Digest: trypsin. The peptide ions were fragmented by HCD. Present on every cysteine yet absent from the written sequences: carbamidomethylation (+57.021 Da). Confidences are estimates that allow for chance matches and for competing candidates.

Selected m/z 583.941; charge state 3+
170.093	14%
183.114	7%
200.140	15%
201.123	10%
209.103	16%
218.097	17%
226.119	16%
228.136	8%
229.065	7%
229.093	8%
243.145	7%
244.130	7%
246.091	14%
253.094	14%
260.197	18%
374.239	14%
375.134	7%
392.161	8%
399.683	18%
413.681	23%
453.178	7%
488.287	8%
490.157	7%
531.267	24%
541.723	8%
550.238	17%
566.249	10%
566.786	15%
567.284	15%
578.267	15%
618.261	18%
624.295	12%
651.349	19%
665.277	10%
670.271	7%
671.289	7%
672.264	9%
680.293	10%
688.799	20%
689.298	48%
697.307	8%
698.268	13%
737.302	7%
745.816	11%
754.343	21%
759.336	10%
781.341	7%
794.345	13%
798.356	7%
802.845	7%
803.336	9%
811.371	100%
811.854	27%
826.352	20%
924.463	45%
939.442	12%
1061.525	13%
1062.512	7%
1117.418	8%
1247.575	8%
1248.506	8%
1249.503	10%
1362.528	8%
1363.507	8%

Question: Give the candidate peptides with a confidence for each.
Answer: KNMEDAHICYNNLK - 99%

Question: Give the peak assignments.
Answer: int NL-28 at 200.140, int AH at 209.103, int NM-28 at 218.097, b2-17 at 226.119, int NL at 228.136, int NN at 229.093, b2 at 243.145, int NM at 246.091, y2 at 260.197, y3 at 374.239, int NME at 375.134, int YNN at 392.161, b7(2+) at 413.681, int EDAH at 453.178, y4 at 488.287, y8(2+) at 531.267, b9-17(2+) at 541.723, b9(2+) at 550.238, y9(2+) at 566.786, y9(2+) isotope at 567.284, prec-17(3+) at 578.267, b5 at 618.261, y10(2+) at 624.295, y5 at 651.349, b6-18 at 671.289, b6-17 at 672.264, y11-17(2+) at 680.293, b11(2+) at 688.799, b6 at 689.298, b12-17(2+) at 737.302, b12(2+) at 745.816, y12(2+) at 754.343, y6-17 at 794.345, a7 at 798.356, y13-17(2+) at 802.845, y6 at 811.371, b7 at 826.352, y7 at 924.463, b8 at 939.442, y8 at 1061.525, y10 at 1247.575

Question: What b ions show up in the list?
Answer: b2, b5, b6, b7, b8, b9, b11 and b12.